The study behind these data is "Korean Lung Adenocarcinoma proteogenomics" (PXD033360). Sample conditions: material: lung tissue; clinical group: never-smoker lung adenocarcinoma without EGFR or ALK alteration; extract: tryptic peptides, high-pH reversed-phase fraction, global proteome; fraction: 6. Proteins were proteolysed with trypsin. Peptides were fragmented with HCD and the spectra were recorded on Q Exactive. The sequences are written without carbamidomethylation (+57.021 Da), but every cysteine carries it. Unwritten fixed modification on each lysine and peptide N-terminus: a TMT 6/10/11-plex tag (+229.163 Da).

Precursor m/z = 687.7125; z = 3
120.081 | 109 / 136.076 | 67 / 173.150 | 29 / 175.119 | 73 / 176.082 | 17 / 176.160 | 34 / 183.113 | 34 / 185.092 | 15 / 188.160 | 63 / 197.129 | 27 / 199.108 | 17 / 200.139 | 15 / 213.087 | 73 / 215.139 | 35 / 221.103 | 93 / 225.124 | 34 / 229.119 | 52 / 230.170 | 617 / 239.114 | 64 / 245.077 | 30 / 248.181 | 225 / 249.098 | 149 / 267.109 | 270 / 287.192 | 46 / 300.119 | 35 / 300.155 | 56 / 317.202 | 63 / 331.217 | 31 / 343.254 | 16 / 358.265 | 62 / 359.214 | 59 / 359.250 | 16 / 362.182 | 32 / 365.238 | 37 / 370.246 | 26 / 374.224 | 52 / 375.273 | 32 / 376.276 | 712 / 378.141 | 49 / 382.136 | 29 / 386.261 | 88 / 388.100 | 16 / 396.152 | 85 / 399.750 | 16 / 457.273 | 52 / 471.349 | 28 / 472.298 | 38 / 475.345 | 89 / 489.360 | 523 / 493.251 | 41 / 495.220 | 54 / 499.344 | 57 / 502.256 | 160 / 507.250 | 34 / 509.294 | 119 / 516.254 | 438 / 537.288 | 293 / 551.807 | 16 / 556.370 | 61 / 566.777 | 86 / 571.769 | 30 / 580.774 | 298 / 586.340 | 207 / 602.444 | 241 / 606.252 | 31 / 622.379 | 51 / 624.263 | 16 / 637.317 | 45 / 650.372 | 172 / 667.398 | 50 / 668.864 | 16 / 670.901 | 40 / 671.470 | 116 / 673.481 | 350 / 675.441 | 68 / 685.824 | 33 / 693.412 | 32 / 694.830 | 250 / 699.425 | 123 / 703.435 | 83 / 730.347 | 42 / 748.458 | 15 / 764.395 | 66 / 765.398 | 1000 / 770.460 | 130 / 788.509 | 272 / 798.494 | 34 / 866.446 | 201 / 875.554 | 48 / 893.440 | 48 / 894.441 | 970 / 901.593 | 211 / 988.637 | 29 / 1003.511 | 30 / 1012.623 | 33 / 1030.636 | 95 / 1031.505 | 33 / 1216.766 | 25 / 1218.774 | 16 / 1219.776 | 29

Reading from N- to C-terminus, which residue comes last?
It is lysine (K).

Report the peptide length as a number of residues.
14 residues in total.

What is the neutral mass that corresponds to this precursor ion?
The m/z less the proton mass (1.00728), all multiplied by 3, is 2060.116 Da.

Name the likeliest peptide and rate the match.
1. SGYIDEHELDALLK [99%]

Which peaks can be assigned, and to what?
Y immonium (136.076); internal ID (229.119); tag ion (230.170); internal EH-CO (239.114); internal DE (245.077); internal EH-H2O (249.098); internal EH (267.109); internal LDA (300.155); b1 (317.202); y1-H2O (358.265); y1-NH3 (359.250); b2 (374.224); y1 (376.276); internal EHE-H2O (378.141); internal DEH (382.136); internal EHE (396.152); y2-H2O (471.349); y2 (489.360); internal IDEH (495.220); b7-H2O^2 (507.250); a3 (509.294); b7^2 (516.254); b3 (537.288); b8-H2O^2 (571.769); b8^2 (580.774); y3 (602.444); a4 (622.379); b9^2 (637.317); b4 (650.372); y4 (673.481); b10-H2O^2 (685.824); b10^2 (694.830); b11^2 (730.347); b5 (765.398); y5 (788.509); a6 (866.446); b6 (894.441); y6 (901.593); a7 (1003.511); y7-H2O (1012.623); y7 (1030.636); b7 (1031.505)

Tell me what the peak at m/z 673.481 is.
m/z 673.481 is identified as y4, representing the last 4 residues (ALLK), charge 1+.